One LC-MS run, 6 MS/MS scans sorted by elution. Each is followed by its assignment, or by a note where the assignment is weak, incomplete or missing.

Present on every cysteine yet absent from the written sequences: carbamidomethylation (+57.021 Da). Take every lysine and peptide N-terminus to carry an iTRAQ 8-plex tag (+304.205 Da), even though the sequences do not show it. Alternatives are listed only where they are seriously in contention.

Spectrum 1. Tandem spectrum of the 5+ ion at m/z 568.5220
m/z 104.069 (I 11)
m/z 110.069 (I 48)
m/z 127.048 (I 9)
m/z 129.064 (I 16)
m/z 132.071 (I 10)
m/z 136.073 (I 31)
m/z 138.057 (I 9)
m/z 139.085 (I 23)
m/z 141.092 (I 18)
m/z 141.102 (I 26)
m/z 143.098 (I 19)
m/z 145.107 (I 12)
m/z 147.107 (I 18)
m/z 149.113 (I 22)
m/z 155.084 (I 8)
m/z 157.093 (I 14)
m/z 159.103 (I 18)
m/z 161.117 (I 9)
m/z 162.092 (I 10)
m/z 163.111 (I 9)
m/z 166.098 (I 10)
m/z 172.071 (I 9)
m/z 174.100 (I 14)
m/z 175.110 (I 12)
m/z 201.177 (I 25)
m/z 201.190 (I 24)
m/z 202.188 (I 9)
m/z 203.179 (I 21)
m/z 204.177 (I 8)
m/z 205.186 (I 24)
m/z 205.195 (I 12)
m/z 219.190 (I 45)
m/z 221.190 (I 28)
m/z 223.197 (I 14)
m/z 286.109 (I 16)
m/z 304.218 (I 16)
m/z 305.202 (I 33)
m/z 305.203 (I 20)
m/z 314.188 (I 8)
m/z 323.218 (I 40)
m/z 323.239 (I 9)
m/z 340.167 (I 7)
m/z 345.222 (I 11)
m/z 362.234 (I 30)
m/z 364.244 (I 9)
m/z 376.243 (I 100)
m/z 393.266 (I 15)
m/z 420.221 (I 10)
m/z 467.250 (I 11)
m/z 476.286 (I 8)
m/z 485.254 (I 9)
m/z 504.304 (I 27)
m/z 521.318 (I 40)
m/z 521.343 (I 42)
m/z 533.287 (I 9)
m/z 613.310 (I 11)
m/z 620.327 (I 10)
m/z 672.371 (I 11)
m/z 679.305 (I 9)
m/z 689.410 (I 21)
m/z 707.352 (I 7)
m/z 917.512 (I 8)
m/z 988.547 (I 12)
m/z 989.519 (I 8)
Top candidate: unassigned

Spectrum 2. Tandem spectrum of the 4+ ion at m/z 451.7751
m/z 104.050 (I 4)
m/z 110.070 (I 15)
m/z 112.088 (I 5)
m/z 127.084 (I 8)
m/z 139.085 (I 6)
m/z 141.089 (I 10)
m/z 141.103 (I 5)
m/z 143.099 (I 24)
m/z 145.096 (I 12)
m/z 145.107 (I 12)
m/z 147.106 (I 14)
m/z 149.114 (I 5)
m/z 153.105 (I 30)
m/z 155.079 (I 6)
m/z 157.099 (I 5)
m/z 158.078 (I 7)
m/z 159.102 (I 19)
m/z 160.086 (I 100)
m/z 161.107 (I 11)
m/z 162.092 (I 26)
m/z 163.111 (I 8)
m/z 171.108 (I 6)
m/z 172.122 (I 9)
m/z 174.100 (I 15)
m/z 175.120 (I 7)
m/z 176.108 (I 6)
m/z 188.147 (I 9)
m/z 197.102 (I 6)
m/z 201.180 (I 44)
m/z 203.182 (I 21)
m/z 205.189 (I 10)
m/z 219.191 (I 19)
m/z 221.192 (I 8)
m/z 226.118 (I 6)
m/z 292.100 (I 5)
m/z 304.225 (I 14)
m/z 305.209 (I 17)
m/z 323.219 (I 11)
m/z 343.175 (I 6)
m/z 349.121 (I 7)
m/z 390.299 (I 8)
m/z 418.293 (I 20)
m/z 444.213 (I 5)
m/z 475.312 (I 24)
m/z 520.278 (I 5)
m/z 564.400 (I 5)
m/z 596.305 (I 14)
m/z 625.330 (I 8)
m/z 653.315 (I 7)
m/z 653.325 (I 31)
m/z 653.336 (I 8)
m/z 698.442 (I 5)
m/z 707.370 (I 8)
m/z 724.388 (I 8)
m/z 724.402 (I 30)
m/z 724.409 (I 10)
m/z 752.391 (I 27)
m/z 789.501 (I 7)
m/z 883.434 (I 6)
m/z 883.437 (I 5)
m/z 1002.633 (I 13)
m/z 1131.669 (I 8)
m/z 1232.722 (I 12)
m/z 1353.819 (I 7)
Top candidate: LGPTEGRPQLK (90%)
PTMs: only the fixed ones | Bonds covered: 7 of 10 | Species: Mus musculus
Interpreted peaks:
564.40,y2
789.50,y4
1002.63,y6
1131.67,y7
1232.72,y8
418.29,b1
475.31,b2
390.30,a1
305.21,tag ion

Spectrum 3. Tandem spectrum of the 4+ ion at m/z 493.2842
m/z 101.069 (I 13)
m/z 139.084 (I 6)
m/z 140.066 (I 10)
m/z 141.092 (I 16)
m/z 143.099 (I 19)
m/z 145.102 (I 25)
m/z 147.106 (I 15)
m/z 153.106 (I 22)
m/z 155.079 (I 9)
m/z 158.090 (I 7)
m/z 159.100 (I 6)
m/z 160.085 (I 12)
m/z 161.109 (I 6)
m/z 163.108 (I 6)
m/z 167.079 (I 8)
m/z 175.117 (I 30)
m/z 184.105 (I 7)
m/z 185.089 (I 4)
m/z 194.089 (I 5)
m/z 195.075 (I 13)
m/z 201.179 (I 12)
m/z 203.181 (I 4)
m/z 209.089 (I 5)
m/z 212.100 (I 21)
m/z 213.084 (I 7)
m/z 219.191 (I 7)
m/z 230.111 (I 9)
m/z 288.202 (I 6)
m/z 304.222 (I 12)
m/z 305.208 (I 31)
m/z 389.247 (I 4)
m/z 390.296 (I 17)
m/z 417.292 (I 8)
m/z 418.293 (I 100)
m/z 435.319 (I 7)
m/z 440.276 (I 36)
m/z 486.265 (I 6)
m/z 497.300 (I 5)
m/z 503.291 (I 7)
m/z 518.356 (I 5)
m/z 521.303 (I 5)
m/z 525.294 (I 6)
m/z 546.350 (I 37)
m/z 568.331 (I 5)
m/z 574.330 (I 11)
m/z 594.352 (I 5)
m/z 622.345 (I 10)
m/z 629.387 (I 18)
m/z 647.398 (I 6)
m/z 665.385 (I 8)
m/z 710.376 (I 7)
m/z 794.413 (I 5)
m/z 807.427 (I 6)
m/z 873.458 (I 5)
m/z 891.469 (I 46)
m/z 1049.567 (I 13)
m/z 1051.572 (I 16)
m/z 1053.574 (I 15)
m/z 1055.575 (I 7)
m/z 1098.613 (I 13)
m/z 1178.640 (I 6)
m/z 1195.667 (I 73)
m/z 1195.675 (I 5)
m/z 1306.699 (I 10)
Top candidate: LQDLFQQEKGR (45%)
Interpreted peaks:
175.12,y1
525.29,y6²⁺
418.29,b1
546.35,b2
1049.57,b6
1306.70,b8
158.09,y1-NH3
647.40,y3-NH3
1178.64,y7-H2O
390.30,a1
518.36,a2
101.07,Imm-Q
305.21,tag ion

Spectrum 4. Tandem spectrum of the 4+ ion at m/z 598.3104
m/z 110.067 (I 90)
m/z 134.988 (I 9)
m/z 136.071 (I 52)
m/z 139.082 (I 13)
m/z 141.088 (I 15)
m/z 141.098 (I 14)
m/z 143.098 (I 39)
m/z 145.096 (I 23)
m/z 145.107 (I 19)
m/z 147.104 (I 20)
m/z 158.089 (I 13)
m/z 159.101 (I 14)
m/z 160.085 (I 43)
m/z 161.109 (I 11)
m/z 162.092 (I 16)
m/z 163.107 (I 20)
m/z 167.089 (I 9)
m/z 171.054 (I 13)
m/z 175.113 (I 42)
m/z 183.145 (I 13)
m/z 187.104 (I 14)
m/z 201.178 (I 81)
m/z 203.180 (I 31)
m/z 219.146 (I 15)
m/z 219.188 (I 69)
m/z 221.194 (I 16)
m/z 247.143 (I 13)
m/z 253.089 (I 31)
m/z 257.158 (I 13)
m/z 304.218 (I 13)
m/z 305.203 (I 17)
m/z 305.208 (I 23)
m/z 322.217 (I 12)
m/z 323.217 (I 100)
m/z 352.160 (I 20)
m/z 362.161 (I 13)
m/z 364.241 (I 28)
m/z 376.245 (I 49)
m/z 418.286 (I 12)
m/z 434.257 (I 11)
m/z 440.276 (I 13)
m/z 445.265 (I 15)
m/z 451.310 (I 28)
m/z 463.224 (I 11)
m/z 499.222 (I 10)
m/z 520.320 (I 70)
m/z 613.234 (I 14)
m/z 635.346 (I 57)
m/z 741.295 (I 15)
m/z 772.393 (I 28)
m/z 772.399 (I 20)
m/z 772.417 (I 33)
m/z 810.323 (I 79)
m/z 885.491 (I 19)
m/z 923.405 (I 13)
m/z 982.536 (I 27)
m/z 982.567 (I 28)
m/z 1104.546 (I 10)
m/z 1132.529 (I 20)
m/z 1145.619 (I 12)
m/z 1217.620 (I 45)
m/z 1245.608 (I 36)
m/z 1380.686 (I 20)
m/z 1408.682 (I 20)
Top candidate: no confident match

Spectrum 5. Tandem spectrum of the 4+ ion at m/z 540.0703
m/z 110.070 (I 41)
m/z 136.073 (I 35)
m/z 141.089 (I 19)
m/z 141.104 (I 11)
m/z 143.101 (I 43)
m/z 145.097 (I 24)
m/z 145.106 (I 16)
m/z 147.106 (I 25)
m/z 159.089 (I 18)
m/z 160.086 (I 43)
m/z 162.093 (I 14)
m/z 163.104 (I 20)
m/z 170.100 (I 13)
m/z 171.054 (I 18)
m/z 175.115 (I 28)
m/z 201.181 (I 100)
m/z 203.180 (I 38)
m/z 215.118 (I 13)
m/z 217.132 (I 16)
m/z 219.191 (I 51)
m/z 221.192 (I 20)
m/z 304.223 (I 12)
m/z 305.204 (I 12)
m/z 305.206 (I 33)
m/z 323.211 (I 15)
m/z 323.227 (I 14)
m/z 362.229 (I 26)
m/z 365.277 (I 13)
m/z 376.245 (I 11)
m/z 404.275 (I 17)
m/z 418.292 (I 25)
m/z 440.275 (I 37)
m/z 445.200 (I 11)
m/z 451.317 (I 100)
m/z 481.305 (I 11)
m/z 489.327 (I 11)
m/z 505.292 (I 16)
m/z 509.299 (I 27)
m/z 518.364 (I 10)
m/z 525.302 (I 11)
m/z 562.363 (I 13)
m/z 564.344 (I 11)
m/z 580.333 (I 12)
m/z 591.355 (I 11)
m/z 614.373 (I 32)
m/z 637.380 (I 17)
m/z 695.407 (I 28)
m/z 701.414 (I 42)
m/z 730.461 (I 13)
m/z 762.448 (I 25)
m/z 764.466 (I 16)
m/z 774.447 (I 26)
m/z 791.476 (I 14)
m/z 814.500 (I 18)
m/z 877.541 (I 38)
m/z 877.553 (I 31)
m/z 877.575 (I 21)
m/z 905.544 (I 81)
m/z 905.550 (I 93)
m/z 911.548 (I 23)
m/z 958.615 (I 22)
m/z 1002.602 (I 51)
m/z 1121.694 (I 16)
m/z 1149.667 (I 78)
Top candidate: RFSPIPFPPLSYK (99%)
PTMs: only the fixed ones | Bonds covered: 9 of 12 | Species: Mus musculus
Interpreted peaks:
451.32,y1
614.37,y2
701.41,y3
814.50,y4
911.55,y5
695.41,b3
905.55,b5
1002.60,b6
1149.67,b7
591.36,b2-NH3
774.45,b4-H2O
877.55,a5
136.07,Imm-Y

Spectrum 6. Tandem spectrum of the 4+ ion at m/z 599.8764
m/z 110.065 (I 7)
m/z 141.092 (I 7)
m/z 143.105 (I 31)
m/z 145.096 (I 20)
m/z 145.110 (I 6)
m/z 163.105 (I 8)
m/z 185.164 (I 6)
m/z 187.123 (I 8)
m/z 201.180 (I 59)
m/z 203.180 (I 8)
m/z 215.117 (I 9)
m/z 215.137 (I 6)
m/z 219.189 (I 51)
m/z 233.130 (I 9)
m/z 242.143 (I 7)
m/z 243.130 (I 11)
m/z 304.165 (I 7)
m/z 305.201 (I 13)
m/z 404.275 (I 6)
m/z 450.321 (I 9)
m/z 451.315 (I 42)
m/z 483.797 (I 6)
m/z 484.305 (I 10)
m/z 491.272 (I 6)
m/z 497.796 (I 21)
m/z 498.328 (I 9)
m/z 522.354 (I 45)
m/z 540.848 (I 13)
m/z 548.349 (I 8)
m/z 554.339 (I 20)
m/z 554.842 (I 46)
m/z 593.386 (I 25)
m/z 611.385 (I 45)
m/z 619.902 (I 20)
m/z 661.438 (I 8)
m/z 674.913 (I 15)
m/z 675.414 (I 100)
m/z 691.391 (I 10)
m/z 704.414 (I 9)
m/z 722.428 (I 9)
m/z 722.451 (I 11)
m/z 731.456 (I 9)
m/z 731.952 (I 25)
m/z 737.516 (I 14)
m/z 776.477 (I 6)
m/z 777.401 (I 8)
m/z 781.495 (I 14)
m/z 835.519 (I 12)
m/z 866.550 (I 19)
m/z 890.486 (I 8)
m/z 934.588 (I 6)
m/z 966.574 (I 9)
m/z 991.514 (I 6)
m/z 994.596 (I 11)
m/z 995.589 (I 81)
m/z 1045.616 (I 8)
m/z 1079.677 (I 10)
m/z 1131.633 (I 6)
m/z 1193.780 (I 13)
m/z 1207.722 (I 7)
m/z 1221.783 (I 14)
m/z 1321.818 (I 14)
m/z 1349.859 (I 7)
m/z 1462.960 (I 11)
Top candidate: KELELYKEK (55%)
Interpreted peaks:
451.32,y1
737.52,b1
866.55,b2
554.84,b4²⁺
1221.78,b5
611.39,b5²⁺
498.33,y3-NH3²⁺

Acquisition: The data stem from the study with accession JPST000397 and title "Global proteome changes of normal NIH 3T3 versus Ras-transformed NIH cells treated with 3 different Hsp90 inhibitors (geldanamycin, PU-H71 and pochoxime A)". The sample was sourced from Mus musculus. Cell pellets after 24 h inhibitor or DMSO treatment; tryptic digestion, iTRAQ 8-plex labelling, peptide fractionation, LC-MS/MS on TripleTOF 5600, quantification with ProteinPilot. The sample: material: cultured fibroblast cells; time: 24 h treatment; medium: DMEM with 10% fetal bovine serum; mixed in run: normal NIH-3T3 and Ras-transformed NIH-3T3 cells treated with vehicle (DMSO), geldanamycin, PU-H71 or pochoxime A. The protease here was trypsin. What were the spectra measured on? TripleTOF 5600.